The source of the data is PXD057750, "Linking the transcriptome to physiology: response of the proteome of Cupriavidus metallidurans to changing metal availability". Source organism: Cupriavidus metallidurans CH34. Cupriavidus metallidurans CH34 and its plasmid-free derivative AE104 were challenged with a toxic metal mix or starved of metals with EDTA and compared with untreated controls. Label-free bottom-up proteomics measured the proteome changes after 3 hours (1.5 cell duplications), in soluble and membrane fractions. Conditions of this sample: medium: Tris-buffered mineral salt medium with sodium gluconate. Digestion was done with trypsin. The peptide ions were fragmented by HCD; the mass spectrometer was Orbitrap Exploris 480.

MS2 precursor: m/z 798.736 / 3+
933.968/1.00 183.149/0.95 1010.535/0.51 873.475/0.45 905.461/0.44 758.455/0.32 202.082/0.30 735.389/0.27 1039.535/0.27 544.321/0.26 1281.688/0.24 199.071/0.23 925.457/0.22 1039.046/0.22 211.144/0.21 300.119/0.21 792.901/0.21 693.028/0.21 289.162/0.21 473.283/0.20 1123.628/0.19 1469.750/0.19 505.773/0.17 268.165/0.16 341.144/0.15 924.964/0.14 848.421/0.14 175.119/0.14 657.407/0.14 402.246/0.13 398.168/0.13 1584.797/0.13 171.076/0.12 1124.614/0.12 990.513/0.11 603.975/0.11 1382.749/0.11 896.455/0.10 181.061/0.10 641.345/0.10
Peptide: ESTPIGPQDSTGTLHDTLAALGGR, 99%
Modified residues: none
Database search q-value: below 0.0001
Protein match: Methionyl-tRNA formyltransferase (fmt, Q1LHE0)
Position in protein: 178-201
Species: Cupriavidus metallidurans
Residues whose order the peaks leave open: E1-T3, P7-Q8, G12-T13
Ions assigned:
- y1, 175.119
- internal PI-CO, 183.149
- b2-H2O, 199.071
- internal PI, 211.144
- internal PIG, 268.165
- y3, 289.162
- b3-H2O, 300.119
- internal PQD, 341.144
- internal GPQD, 398.168
- y4, 402.246
- y5, 473.283
- y10 2+, 505.773
- y6, 544.321
- y13 2+, 641.345
- y7, 657.407
- y21 3+, 693.028
- y15 2+, 735.389
- y8, 758.455
- y16 2+, 792.901
- y17-NH3 2+, 848.421
- y9, 873.475
- y18-H2O 2+, 896.455
- y18 2+, 905.461
- y19-H2O 2+, 924.964
- y19-NH3 2+, 925.457
- y19 2+, 933.968
- y20 2+, 990.513
- y10, 1010.535
- y21 2+, 1039.046
- y11, 1123.628
- y13, 1281.688
- y14, 1382.749
- y15, 1469.750
- y16, 1584.797